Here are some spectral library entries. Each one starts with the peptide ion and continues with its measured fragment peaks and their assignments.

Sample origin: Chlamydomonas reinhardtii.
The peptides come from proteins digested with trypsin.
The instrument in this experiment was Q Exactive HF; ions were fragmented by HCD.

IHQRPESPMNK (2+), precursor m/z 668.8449
• pk 104.05 9 = immonium M
• pk 110.07 46 = immonium H
• pk 127.04 20
• pk 129.10 100 = y1-H2O
• pk 130.09 29 = y1-NH3
• pk 136.08 17
• pk 145.05 58
• pk 147.11 55 = y1
• pk 163.06 26
• pk 166.06 57
• pk 171.15 12
• pk 175.12 11
• pk 209.09 16
• pk 223.16 24 = a2
• pk 226.12 34
• pk 234.12 34
• pk 243.15 11 = y2-H2O
• pk 244.13 30 = y2-NH3
• pk 249.16 10
• pk 251.15 94 = b2
• pk 261.16 73 = y2
• pk 310.18 15
• pk 325.11 12
• pk 343.14 12 = PMN internal
• pk 359.03 18
• pk 361.03 20
• pk 361.15 21
• pk 367.20 24
• pk 379.21 17 = b3
• pk 416.71 10
• pk 424.72 13 = b7++
• pk 425.11 15
• pk 459.25 10
• pk 473.25 16 = b8++
• pk 489.25 27 = y4
• pk 496.22 14
• pk 498.24 24
• pk 500.77 11
• pk 506.14 10
• pk 535.31 21 = b4
• pk 539.25 20
• pk 539.74 14
• pk 570.26 9
• pk 576.28 14 = y5
• pk 595.79 14 = b10++
• pk 596.28 10
• pk 603.79 15 = y10-NH3++
• pk 612.30 55 = y10++
• pk 652.31 11
• pk 660.33 20 = p-NH3++
• pk 761.40 28 = b6
• pk 802.38 14 = y7
• pk 830.43 39 = b7-H2O
• pk 848.43 13 = b7
• pk 940.44 13
• pk 941.43 16
• pk 958.47 15 = y8
• pk 1048.53 35 = a9
• pk 1069.52 20 = y9-NH3
• pk 1076.53 39 = b9
• pk 1086.54 44 = y9
• pk 1190.58 20 = b10
• pk 1191.57 32
• pk 1208.56 10
ID confidence: 99%

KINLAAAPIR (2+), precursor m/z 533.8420
• pk 101.11 6 = a1
• pk 110.07 18
• pk 113.06 5
• pk 120.08 10
• pk 129.05 11
• pk 129.10 62
• pk 130.09 4
• pk 131.07 16
• pk 136.08 9
• pk 141.10 7
• pk 143.12 7
• pk 147.10 81
• pk 147.11 5
• pk 149.08 11
• pk 155.12 4
• pk 157.13 10
• pk 166.09 4
• pk 167.06 5
• pk 169.10 7
• pk 171.11 17
• pk 173.13 7
• pk 175.12 19 = y1
• pk 181.10 4
• pk 183.15 5
• pk 185.13 9
• pk 197.17 9
• pk 199.11 7
• pk 201.12 6
• pk 205.11 8
• pk 214.19 4 = a2
• pk 223.12 5
• pk 224.18 4 = b2-H2O
• pk 225.04 6
• pk 228.13 6
• pk 239.10 9
• pk 242.19 4 = b2
• pk 263.14 100
• pk 272.17 5
• pk 279.14 7
• pk 283.14 10
• pk 299.06 5
• pk 311.21 4
• pk 339.20 4 = b3-NH3
• pk 341.22 3 = INL internal
• pk 353.18 17
• pk 364.19 15
• pk 368.23 6 = y3-NH3
• pk 371.24 11
• pk 385.26 4 = y3
• pk 441.76 7
• pk 442.27 4
• pk 456.29 4 = y4
• pk 527.33 13 = y5
• pk 598.37 24 = y6
• pk 688.37 13
• pk 711.45 10 = y7
• pk 745.45 7
• pk 784.46 5
• pk 787.44 3
• pk 825.49 40 = y8
• pk 883.52 4
• pk 901.48 5
• pk 938.58 12 = y9
• pk 953.46 3
ID confidence: 99%